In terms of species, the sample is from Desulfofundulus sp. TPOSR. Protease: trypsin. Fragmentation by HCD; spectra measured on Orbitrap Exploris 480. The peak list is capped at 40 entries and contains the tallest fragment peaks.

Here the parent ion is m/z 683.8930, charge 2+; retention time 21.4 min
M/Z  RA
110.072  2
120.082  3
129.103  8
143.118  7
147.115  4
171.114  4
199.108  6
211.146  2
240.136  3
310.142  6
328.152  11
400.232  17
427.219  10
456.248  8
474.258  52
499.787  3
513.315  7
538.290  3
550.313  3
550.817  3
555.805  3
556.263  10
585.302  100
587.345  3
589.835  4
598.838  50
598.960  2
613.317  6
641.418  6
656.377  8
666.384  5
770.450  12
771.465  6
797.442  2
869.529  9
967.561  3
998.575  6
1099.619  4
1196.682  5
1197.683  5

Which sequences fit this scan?
- GLPTEVEKIPGAR (confidence 99%)

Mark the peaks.
a2+ at 143.118, b2+ at 171.114, int(PTE-H2O) at 310.142, int(PTE) at 328.152, y4+ at 400.232, int(PTEV) at 427.219, y9++ at 499.787, y5+ at 513.315, y10++ at 550.313, y10++ 13C at 550.817, int(PTEVE) at 556.263, y11-H2O++ at 589.835, y11++ at 598.838, y6+ at 641.418, y7+ at 770.450, y8+ at 869.529, b9+ at 967.561, y9+ at 998.575, y10+ at 1099.619, y11+ at 1196.682, y11+ 13C at 1197.683

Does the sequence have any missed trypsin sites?
Missed cleavage count: 1; located after K8.

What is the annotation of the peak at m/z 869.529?
At m/z 869.529: y8+, corresponding to the last 8 residues (VEKIPGAR), charge 1+.

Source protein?
4-hydroxy-tetrahydrodipicolinate reductase (dapB, A0A1M6B6A5, Desulfofundulus thermosubterraneus), residues 170 to 182.

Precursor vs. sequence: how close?
The calculated value is m/z 683.8881, and the resulting error is +7.2 ppm.